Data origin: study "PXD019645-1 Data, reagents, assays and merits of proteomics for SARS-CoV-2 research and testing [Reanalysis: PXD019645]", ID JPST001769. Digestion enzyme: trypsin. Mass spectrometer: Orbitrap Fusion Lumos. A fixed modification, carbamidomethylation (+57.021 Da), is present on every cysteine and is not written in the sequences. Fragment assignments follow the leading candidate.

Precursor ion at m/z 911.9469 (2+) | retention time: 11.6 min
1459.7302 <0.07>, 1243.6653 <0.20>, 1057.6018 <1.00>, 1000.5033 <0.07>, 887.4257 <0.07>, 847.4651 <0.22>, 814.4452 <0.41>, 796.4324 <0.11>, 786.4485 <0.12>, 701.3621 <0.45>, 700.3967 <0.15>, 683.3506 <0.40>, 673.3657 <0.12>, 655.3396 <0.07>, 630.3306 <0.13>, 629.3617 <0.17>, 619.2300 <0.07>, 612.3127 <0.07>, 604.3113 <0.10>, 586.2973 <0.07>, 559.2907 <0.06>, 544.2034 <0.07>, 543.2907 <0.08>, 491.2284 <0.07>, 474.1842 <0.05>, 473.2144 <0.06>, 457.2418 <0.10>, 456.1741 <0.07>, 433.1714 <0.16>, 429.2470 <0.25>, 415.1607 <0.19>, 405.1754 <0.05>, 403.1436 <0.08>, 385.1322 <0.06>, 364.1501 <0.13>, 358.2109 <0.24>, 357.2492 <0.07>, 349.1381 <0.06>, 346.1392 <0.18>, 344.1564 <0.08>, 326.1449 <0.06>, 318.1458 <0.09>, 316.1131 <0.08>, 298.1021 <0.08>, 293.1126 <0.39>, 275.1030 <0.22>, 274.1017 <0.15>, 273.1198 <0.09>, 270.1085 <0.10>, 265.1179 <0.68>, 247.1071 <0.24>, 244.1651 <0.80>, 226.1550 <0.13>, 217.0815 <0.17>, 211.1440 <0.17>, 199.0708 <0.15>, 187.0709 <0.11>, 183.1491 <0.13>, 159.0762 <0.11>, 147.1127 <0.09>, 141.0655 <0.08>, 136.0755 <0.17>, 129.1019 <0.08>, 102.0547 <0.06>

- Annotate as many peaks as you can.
  102.0547 (a1); 129.1019 (y1-18); 136.0755 (Imm-Y); 141.0655 (AS-18 internal); 147.1127 (y1); 159.0762 (AS internal); 183.1491 (PL-28 internal); 187.0709 (EG internal); 199.0708 (SE-18 internal); 211.1440 (PL internal); 217.0815 (SE internal); 226.1550 (y2-18); 244.1651 (y2); 265.1179 (a2); 273.1198 (AGGS internal); 274.1017 (SEG internal); 275.1030 (b2-18); 293.1126 (b2); 298.1021 (EGE-18 internal); 316.1131 (EGE internal); 346.1392 (b3-18); 357.2492 (y3); 358.2109 (PLF internal); 364.1501 (b3); 403.1436 (SEGE internal); 429.2470 (PLFA internal); 433.1714 (b4-18); 543.2907 (PLFAGG internal); 619.2300 (b6-18); 629.3617 (y7); 700.3967 (y8); 847.4651 (y9); 1057.6018 (y11); 1243.6653 (y13); 1459.7302 (y15)

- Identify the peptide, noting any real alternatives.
  EYASEGEPLFAGGSAIPK, 99%